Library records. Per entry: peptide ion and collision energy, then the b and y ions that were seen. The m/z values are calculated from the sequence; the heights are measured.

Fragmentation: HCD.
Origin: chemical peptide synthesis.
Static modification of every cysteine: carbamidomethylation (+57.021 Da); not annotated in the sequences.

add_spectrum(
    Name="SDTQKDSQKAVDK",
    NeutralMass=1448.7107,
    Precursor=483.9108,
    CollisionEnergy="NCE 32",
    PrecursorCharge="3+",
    productMz=np.array([147.113, 203.066, 262.140, 280.674, 304.114, 361.208, 388.219, 432.173, 432.245, 445.733, 509.780, 545.262, 560.340, 573.809, 594.796, 624.333, 652.310, 675.294, 681.847, 762.326, 775.431, 890.458, 1018.553]),
    height=np.array([510, 710, 480, 80, 110, 220, 470, 50, 630, 100, 480, 160, 350, 130, 90, 1000, 200, 280, 370, 60, 120, 270, 170]),
    annotation=["y1", "b2", "y2", "y5++", "b3", "y3", "y7++", "b4", "y4", "y8++", "y9++", "b10++", "y5", "y10++", "b11++", "y11++", "b12++", "b6", "y12++", "b7", "y7", "y8", "y9"]
)

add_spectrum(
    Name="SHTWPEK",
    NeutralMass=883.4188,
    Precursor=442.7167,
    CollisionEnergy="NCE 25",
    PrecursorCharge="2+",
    productMz=np.array([147.113, 225.098, 276.155, 326.146, 373.208, 399.201, 512.225, 559.287, 609.278, 660.335, 738.321]),
    height=np.array([370, 1000, 50, 190, 640, 320, 130, 240, 20, 680, 160]),
    annotation=["y1", "b2", "y2", "b3", "y3", "y6++", "b4", "y4", "b5", "y5", "b6"]
)

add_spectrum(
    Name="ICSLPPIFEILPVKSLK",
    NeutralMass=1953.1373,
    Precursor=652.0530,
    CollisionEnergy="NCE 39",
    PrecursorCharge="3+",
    productMz=np.array([147.113, 260.197, 274.122, 336.226, 347.229, 361.154, 392.768, 474.238, 475.324, 571.291, 574.392, 587.366, 668.344, 671.445, 692.434, 740.961, 781.428, 784.529, 897.613, 928.496, 1026.656, 1057.539, 1173.724, 1286.808, 1383.861, 1480.914]),
    height=np.array([150, 100, 300, 90, 370, 280, 20, 170, 280, 130, 60, 50, 100, 1000, 150, 880, 200, 300, 160, 30, 150, 30, 230, 60, 130, 60]),
    annotation=["y1", "y2", "b2", "y6++", "y3", "b3", "y7++", "b4", "y4", "b5", "y5", "y10++", "b6", "y6", "y12++", "y13++", "b7", "y7", "y8", "b8", "y9", "b9", "y10", "y11", "y12", "y13"]
)

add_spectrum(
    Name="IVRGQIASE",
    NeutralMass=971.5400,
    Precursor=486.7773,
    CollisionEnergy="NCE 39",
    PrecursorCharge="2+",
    productMz=np.array([148.060, 213.160, 235.092, 277.674, 306.130, 334.216, 369.261, 426.282, 554.341, 667.425, 738.462, 760.395, 825.494, 859.463]),
    height=np.array([880, 40, 1000, 70, 30, 20, 110, 60, 790, 470, 440, 60, 80, 30]),
    annotation=["y1", "b2", "y2", "b5++", "y3", "b6++", "b3", "b4", "b5", "b6", "b7", "y7", "b8", "y8"]
)

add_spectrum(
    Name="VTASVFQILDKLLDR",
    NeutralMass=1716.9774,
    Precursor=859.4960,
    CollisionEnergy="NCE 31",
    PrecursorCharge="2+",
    productMz=np.array([175.119, 201.123, 272.160, 290.146, 359.193, 403.230, 458.261, 493.306, 516.314, 557.335, 605.329, 630.869, 644.409, 680.403, 723.919, 733.388, 759.436, 809.962, 846.472, 872.520, 985.604, 1074.583, 1113.663, 1260.731, 1315.762, 1359.799, 1428.846, 1446.832, 1517.869, 1543.873]),
    height=np.array([280, 160, 30, 90, 260, 110, 100, 10, 150, 30, 50, 300, 600, 140, 250, 50, 680, 280, 60, 670, 510, 50, 520, 1000, 40, 150, 20, 130, 90, 50]),
    annotation=["y1", "b2", "b3", "y2", "b4", "y3", "b5", "y8++", "y4", "y9++", "b6", "y10++", "y5", "y11++", "y12++", "b7", "y6", "y14++", "b8", "y7", "y8", "b10", "y9", "y10", "b12", "y11", "b13", "y12", "y13", "b14"]
)

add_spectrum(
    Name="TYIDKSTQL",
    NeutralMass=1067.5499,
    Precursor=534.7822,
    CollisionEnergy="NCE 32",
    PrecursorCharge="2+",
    productMz=np.array([132.102, 260.160, 265.118, 448.240, 493.229, 576.335, 691.362, 708.356, 804.446, 809.404, 937.463, 967.509]),
    height=np.array([133, 33, 633, 33, 33, 167, 467, 33, 1000, 33, 33, 33]),
    annotation=["y1", "y2", "b2", "y4", "b4", "y5", "y6", "b6", "y7", "b7", "b8", "y8"]
)

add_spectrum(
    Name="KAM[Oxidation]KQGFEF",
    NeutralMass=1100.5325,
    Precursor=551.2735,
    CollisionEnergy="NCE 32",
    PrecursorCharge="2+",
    productMz=np.array([166.086, 200.139, 295.129, 302.168, 330.679, 347.175, 404.213, 442.197, 451.707, 468.734, 475.270, 603.328, 627.277, 660.350, 755.372, 807.418, 902.408, 936.461, 973.445]),
    height=np.array([1000, 193, 193, 35, 35, 333, 175, 70, 88, 632, 193, 211, 140, 123, 386, 368, 211, 246, 421]),
    annotation=["y1", "b2", "y2", "b5++", "b6++", "b3", "b7++", "y3", "y7++", "b8++", "b4", "b5", "y5", "b6", "y6", "b7", "y7", "b8", "y8"]
)

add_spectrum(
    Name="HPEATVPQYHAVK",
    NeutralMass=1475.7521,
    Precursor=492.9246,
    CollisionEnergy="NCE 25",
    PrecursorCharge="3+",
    productMz=np.array([147.113, 235.119, 246.181, 268.627, 317.218, 366.687, 421.730, 435.199, 454.277, 471.264, 536.246, 557.306, 580.778, 616.296, 617.341, 621.828, 635.315, 665.831, 670.354, 745.399, 842.452, 860.426]),
    height=np.array([50, 90, 10, 20, 30, 10, 1000, 20, 50, 20, 310, 10, 20, 40, 70, 10, 300, 40, 100, 70, 390, 20]),
    annotation=["y1", "b2", "y2", "b5++", "y3", "b7++", "y7++", "b4", "y4", "y8++", "b5", "y10++", "b10++", "b11++", "y5", "y11++", "b6", "b12++", "y12++", "y6", "y7", "b8"]
)

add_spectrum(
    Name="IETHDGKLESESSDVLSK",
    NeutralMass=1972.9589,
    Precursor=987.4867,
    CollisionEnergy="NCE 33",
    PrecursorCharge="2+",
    productMz=np.array([147.113, 234.145, 243.134, 347.229, 446.297, 481.241, 596.267, 648.356, 653.289, 735.388, 764.842, 781.384, 814.376, 815.900, 866.423, 870.918, 894.468, 930.945, 951.463, 1023.511, 1080.505, 1110.543, 1193.590, 1239.585, 1321.685, 1326.617, 1378.706, 1493.733, 1528.676, 1627.745]),
    height=np.array([314, 1000, 257, 543, 343, 229, 400, 114, 143, 171, 943, 371, 143, 257, 371, 57, 200, 114, 257, 286, 200, 86, 286, 143, 86, 86, 314, 229, 314, 171]),
    annotation=["y1", "y2", "b2", "y3", "y4", "b4", "b5", "y6", "b6", "y7", "b14++", "b7", "b15++", "y15++", "y16++", "b16++", "b8", "y17++", "y9", "b9", "y10", "b10", "y11", "b11", "y12", "b12", "y13", "y14", "b14", "b15"]
)

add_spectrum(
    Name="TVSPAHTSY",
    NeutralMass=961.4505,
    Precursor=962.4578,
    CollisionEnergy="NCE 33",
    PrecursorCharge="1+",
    productMz=np.array([201.123, 288.155, 385.208, 456.245, 507.220, 578.257, 593.304, 675.310, 694.352, 762.342, 781.384]),
    height=np.array([120, 150, 90, 160, 930, 160, 620, 1000, 490, 580, 160]),
    annotation=["b2", "b3", "b4", "b5", "y4", "y5", "b6", "y6", "b7", "y7", "b8"]
)

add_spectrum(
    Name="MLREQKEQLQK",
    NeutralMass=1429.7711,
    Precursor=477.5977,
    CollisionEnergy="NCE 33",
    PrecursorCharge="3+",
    productMz=np.array([147.113, 201.120, 245.132, 275.171, 323.182, 387.229, 388.255, 393.718, 401.233, 451.259, 458.239, 516.314, 522.269, 530.276, 578.811, 593.831, 642.840, 645.357, 650.373, 658.334, 773.452, 786.429, 915.472, 1043.530, 1156.614]),
    height=np.array([610, 10, 120, 250, 30, 70, 270, 90, 230, 30, 490, 290, 430, 440, 360, 360, 220, 580, 1000, 800, 140, 320, 150, 80, 40]),
    annotation=["y1", "b3++", "b2", "y2", "y5++", "y6++", "y3", "b6++", "b3", "y7++", "b7++", "y4", "b8++", "b4", "b9++", "y9++", "b10++", "y5", "y10++", "b5", "y6", "b6", "b7", "b8", "b9"]
)

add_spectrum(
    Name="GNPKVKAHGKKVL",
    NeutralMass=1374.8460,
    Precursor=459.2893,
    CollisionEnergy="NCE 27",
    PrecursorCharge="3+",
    productMz=np.array([132.102, 172.072, 341.224, 416.743, 490.324, 544.382, 554.372, 573.349, 602.898, 622.883]),
    height=np.array([120, 280, 80, 80, 160, 120, 160, 80, 1000, 120]),
    annotation=["y1", "b2", "y6++", "b8++", "y9++", "y5", "y10++", "b11++", "y11++", "b12++"]
)

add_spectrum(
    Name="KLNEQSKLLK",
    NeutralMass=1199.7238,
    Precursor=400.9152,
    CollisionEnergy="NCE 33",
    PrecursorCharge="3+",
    productMz=np.array([147.113, 242.186, 260.197, 294.708, 356.229, 373.281, 471.274, 480.280, 485.272, 501.376, 527.816, 536.822, 588.408, 613.330, 700.362, 716.466, 828.457, 845.509, 941.541, 959.552]),
    height=np.array([1000, 189, 432, 27, 108, 405, 135, 162, 243, 135, 81, 189, 432, 54, 243, 189, 162, 243, 54, 216]),
    annotation=["y1", "b2", "y2", "y5++", "b3", "y3", "b8++", "y8++", "b4", "y4", "b9++", "y9++", "y5", "b5", "b6", "y6", "b7", "y7", "b8", "y8"]
)